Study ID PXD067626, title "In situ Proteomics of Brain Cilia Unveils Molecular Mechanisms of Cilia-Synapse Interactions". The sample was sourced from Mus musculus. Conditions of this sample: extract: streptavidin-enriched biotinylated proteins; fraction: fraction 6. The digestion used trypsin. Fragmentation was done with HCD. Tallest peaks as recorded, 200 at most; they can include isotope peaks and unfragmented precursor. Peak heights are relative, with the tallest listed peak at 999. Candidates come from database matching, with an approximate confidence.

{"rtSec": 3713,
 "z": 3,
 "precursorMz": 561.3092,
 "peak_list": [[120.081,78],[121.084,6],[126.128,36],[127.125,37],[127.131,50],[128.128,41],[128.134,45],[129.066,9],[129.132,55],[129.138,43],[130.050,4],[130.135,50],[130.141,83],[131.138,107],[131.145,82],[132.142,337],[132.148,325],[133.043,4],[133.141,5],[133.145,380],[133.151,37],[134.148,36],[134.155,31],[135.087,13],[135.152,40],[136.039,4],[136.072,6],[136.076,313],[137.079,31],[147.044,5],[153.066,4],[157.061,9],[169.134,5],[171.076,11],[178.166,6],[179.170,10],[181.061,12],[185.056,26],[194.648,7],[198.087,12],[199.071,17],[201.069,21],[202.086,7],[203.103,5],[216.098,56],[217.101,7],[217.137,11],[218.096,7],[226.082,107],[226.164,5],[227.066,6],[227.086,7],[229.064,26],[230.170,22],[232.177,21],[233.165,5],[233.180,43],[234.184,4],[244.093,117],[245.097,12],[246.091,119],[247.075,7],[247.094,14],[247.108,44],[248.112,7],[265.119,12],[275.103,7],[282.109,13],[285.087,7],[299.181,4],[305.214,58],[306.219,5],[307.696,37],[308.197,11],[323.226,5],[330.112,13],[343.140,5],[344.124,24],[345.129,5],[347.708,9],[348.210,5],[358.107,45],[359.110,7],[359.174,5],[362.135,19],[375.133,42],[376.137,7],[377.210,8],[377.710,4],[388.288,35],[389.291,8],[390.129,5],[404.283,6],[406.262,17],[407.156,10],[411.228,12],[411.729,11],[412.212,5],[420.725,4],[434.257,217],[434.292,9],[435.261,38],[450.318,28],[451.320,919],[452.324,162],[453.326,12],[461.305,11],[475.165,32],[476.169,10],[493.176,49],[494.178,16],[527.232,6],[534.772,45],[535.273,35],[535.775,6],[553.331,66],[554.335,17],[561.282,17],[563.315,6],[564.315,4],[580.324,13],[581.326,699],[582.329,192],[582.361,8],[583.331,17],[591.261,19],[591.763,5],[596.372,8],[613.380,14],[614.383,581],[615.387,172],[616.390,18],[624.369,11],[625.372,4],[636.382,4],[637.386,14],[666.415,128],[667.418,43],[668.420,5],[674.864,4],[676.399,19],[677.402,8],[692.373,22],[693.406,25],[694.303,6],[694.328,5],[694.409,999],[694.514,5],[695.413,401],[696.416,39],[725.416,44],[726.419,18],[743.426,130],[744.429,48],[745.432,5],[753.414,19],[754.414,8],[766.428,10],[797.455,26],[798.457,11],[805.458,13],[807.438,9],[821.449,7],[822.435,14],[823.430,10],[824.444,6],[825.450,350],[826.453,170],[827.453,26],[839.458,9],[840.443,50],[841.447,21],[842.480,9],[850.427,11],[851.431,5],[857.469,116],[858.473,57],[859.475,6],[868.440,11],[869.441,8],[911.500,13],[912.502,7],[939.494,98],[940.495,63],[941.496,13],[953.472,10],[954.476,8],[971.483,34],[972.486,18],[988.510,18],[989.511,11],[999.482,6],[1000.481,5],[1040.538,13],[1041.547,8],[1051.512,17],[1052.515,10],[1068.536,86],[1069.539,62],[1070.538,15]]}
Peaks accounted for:
  451.320 y1
  226.164 y1^2+
  614.383 y2
  307.696 y2^2+
  743.426 y3
  857.469 y4
  988.510 y5
  434.257 b1
  581.326 b2
  694.409 b3
  825.450 b4
  939.494 b5
  1068.536 b6
  434.292 y1-NH3
  596.372 y2-H2O
  299.181 y2-NH3^2+
  725.416 y3-H2O
  839.458 y4-H2O
  840.443 y4-NH3
  420.725 y4-NH3^2+
  971.483 y5-NH3
  563.315 b2-H2O
  676.399 b3-H2O
  807.438 b4-H2O
  1051.512 b6-NH3
  406.262 a1
  553.331 a2
  666.415 a3
  797.455 a4
  911.500 a5
  1040.538 a6
  216.098 int NE-CO
  218.096 int MN-CO
  226.082 int NE-H2O
  244.093 int NE
  246.091 int MN
  359.174 int IMN
  375.133 int MNE
  407.156 int NEY
  120.081 imm(F)
  136.076 imm(Y)
  305.214 tag ion
  126.128 tag reporter
  127.125 tag reporter
  127.131 tag reporter
  128.128 tag reporter
  128.134 tag reporter
  129.132 tag reporter
  129.138 tag reporter
  130.135 tag reporter
  130.141 tag reporter
  131.138 tag reporter
  131.145 tag reporter
  132.142 tag reporter
  132.148 tag reporter
  133.141 tag reporter
  133.145 tag reporter
  133.151 tag reporter
  134.148 tag reporter
  134.155 tag reporter
  135.152 tag reporter
  121.084 imm(F) 13C
  137.079 imm(Y) 13C
  217.101 int NE-CO 13C
  227.086 int NE-H2O 13C
  245.097 int NE 13C
  247.094 int MN 13C
  306.219 tag ion 13C
  308.197 y2^2+ 13C
  376.137 int MNE 13C
  435.261 b1 13C
  452.324 y1 13C
  453.326 y1 13C2
  554.335 a2 13C
  564.315 b2-H2O 13C
  582.329 b2 13C
  583.331 b2 13C2
  615.387 y2 13C
  616.390 y2 13C2
  667.418 a3 13C
  668.420 a3 13C2
  677.402 b3-H2O 13C
  695.413 b3 13C
  696.416 b3 13C2
  726.419 y3-H2O 13C
  744.429 y3 13C
  745.432 y3 13C2
  798.457 a4 13C
  826.453 b4 13C
  827.453 b4 13C2
  841.447 y4-NH3 13C
  858.473 y4 13C
  859.475 y4 13C2
  912.502 a5 13C
  940.495 b5 13C
  941.496 b5 13C2
  972.486 y5-NH3 13C
  989.511 y5 13C
  1041.547 a6 13C
  1052.515 b6-NH3 13C
  1069.539 b6 13C
  1070.538 b6 13C2
Top hit: (+304.21)-EFIMNEYK(+304.21), 99%
Mods: a TMTpro tag on the N-terminus and a TMTpro tag on K8
Error: +0.9 ppm
Intensity explained: 88%
Bond coverage: 7 of 7
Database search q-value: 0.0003
Protein match: Cytoplasmic dynein 1 heavy chain 1 (Dync1h1, Q9JHU4)
Measured neutral mass: 1680.906 Da
Order taken from the database: none